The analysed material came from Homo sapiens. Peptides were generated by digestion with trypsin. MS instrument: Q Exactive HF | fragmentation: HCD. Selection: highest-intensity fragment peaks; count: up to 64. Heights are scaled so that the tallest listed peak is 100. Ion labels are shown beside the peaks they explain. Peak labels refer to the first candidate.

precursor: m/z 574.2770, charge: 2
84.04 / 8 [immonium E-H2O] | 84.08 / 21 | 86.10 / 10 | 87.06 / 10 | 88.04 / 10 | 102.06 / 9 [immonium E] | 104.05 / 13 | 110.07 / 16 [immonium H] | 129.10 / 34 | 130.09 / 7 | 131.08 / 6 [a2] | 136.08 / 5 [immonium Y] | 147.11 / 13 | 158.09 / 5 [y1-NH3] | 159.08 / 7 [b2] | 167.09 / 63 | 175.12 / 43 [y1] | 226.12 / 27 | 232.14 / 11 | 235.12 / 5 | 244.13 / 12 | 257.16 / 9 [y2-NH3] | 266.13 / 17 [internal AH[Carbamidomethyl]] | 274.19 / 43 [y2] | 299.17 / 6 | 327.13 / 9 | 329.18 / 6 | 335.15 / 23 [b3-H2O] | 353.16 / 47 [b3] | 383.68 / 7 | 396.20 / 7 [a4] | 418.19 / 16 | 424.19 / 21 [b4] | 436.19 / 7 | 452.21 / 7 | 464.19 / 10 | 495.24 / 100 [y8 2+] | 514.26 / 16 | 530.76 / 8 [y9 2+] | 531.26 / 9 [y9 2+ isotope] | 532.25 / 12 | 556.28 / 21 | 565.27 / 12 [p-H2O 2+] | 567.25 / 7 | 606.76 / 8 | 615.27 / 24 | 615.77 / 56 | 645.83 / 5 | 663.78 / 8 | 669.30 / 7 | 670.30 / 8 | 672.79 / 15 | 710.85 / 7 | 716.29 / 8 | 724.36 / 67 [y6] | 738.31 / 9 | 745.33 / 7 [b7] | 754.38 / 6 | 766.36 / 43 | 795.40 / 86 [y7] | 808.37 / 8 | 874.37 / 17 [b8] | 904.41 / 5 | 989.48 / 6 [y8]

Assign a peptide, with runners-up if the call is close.
SAH[Carbamidomethyl]AGTYEVR
Conf.: fairly high, 90%

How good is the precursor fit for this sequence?
Taking 574.2782 as the calculated m/z, the error equals -2.0 ppm.